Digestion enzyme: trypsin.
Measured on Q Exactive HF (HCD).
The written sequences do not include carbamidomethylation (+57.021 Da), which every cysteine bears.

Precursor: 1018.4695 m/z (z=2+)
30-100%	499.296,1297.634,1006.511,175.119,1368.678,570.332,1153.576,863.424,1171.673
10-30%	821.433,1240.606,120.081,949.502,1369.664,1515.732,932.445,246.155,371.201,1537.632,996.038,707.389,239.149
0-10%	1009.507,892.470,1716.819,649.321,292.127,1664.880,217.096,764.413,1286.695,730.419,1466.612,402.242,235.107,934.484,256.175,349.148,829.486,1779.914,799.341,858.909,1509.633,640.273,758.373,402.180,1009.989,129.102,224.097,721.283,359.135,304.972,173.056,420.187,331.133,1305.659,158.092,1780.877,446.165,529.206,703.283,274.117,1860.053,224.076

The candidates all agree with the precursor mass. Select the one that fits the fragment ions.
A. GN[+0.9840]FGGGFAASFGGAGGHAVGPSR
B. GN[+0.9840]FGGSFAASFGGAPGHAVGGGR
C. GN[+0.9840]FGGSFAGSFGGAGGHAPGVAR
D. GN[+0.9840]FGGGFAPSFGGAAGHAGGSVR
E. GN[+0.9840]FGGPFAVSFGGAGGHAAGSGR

The answer is C, GN[+0.9840]FGGSFAGSFGGAGGHAPGVAR. The b and y ions that match come to 5 for A, 10 for B, 24 for C, 5 for D and 5 for E.

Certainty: almost certain
Fragment matches: 175.119 y1; 246.155 y2; 402.242 y4; 499.296 y5; 570.332 y6; 707.389 y7; 764.413 y8; 821.433 y9; 892.470 y10; 949.502 y11; 1006.511 y12; 1153.576 y13; 1240.606 y14; 1297.634 y15; 649.321 y15^2+; 1368.678 y16; 1515.732 y17; 758.373 y17^2+; 1716.819 y20; 858.909 y20^2+; 932.445 y21^2+; 173.056 b2; 1466.612 b17; 1537.632 b18; 158.092 y1-17; 359.135 b4-18; 721.283 b8-18; 292.127 a3; 217.096 internal SF-18; 235.107 internal SF; 349.148 internal FGGS; 120.081 immonium F